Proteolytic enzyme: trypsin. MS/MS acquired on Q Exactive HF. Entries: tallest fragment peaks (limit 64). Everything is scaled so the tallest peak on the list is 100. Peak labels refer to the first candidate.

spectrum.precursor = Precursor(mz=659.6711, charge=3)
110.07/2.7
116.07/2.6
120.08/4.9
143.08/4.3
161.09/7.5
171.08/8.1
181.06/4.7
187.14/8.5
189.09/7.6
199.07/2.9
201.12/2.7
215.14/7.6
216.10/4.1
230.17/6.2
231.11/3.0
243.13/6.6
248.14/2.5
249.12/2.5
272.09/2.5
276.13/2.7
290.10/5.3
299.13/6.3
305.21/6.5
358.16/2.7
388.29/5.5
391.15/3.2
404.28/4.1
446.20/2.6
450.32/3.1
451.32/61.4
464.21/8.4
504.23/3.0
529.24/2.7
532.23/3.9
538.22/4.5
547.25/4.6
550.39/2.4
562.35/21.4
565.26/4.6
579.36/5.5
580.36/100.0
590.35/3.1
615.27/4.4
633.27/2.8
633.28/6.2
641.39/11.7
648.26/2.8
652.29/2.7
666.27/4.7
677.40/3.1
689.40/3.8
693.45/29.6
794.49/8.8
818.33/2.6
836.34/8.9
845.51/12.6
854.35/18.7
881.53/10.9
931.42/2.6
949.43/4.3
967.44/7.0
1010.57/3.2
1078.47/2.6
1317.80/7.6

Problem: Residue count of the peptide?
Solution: Number of residues: 15.

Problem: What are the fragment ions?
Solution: 451.32 y1; 580.36 y2; 693.45 y3; 794.49 y4; 881.53 y5; 1010.57 y6; 189.09 b2; 464.21 b4; 565.26 b5; 652.29 b6; 854.35 b8; 967.44 b9; 562.35 y2-H2O; 171.08 b2-H2O; 299.13 b3-H2O; 446.20 b4-H2O; 547.25 b5-H2O; 836.34 b8-H2O; 949.43 b9-H2O; 1078.47 b10-H2O; 161.09 a2; 187.14 internal-TL-CO; 215.14 internal-TL; 216.10 internal-SQ; 231.11 internal-FT-H2O; 243.13 internal-LE; 248.14 internal-QF-CO; 249.12 internal-FT; 272.09 internal-SSD-H2O; 276.13 internal-QF; 290.10 internal-SSD; 358.16 internal-DLE; 391.15 internal-TSSD; 120.08 F immonium; 305.21 cleaved tag

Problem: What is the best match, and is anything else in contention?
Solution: TSQFTSSDLESTLEK[+304.2071], probability 0.99